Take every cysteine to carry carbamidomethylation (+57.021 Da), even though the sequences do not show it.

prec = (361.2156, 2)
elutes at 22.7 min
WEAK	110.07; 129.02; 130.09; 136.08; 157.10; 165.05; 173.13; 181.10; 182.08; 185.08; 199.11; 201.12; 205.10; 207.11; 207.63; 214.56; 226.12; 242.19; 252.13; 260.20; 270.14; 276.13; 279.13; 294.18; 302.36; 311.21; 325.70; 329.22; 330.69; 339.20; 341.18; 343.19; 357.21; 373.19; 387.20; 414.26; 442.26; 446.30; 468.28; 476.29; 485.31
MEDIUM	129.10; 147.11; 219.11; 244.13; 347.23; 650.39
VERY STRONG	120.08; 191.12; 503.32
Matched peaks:
147.11	y1 +K
260.20	y2 +L
347.23	y3 +S
446.30	y4 +V
503.32	y5 +G
650.39	y6 +F
325.70	y6++
219.11	b2 +AF
276.13	b3 +G
129.10	y1-H2O
130.09	y1-NH3
242.19	y2-H2O
329.22	y3-H2O
485.31	y5-H2O
191.12	a2
157.10	internal-GV
173.13	internal-SL-CO
201.12	internal-SL
205.10	internal-FG
226.12	internal-GVS-H2O
244.13	internal-GVS
357.21	internal-GVSL
120.08	F immonium
Plausible peptides:
* AFGVSLK [0.99]
Modifications: none
Calculated monoisotopic mass: 720.4170 Da
Error: -0.5 ppm
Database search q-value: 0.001
Measured neutral mass: 720.417 Da
Order not fixed by the main ion series: none

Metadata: The material is from Legionella pneumophila. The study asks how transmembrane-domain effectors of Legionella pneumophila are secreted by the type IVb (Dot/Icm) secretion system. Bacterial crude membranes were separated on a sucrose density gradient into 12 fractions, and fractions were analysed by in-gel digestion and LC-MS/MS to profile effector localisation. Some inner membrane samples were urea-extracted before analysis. Digestion of the proteins employed trypsin. Mass spectrometer Q Exactive, fragmentation HCD.